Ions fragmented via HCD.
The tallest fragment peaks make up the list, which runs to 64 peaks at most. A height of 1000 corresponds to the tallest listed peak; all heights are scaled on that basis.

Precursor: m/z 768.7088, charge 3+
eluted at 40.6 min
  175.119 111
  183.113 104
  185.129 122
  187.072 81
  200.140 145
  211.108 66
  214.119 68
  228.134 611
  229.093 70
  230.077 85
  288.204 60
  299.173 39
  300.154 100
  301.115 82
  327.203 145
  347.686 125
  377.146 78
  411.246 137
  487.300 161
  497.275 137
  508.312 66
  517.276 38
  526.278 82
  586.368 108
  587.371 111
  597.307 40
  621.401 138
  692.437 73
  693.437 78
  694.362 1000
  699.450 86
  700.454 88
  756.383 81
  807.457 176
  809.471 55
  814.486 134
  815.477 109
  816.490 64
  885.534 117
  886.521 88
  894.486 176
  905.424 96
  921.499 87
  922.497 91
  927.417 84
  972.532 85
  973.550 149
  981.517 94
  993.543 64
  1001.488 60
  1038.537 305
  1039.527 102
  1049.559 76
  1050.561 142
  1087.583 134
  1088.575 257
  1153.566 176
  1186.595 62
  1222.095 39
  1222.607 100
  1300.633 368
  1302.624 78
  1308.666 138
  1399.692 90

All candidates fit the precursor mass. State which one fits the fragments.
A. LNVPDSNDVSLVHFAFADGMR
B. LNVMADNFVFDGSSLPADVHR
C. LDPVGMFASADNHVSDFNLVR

Answer: B, LNVMADNFVFDGSSLPADVHR.

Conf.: 0.99
Peak assignments:
y1 175.119
internal-AD 187.072
a2 200.140
b2-17 211.108
internal-NV 214.119
b2 228.134
internal-DN 230.077
internal-ADN 301.115
b3 327.203
y6(2+) 347.686
internal-DNF 377.146
y3 411.246
y4 526.278
y5 597.307
y6 694.362
y7 807.457
y8 894.486
b8 905.424
y9 981.517
y10 1038.537
y11 1153.566
y12 1300.633
y13 1399.692